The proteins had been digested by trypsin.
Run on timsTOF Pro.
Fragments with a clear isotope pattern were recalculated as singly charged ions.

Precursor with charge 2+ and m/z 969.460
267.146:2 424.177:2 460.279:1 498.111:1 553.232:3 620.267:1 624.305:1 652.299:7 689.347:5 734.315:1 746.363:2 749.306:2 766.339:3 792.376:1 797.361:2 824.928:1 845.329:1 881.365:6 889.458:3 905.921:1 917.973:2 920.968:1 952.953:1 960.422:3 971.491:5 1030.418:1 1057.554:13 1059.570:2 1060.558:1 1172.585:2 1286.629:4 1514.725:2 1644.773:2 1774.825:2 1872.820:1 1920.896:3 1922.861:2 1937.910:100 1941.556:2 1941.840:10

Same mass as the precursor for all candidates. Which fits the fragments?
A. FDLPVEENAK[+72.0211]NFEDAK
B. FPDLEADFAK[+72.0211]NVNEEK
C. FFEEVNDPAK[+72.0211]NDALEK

C; FFEEVNDPAK[+72.0211]NDALEK. Matched b and y fragment ions: 0 for A, 0 for B and 11 for C.

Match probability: 0.90
Peak assignments:
m/z 267.146: a2
m/z 460.279: y4
m/z 553.232: b4
m/z 624.305: a5
m/z 652.299: b5
m/z 689.347: y6
m/z 749.306: b6-17
m/z 766.339: b6
m/z 881.365: b7
m/z 889.458: y7
m/z 960.422: b8-18
m/z 1057.554: y9
m/z 1172.585: y10
m/z 1286.629: y11
m/z 1514.725: y13
m/z 1644.773: b14-18
m/z 1937.910: prec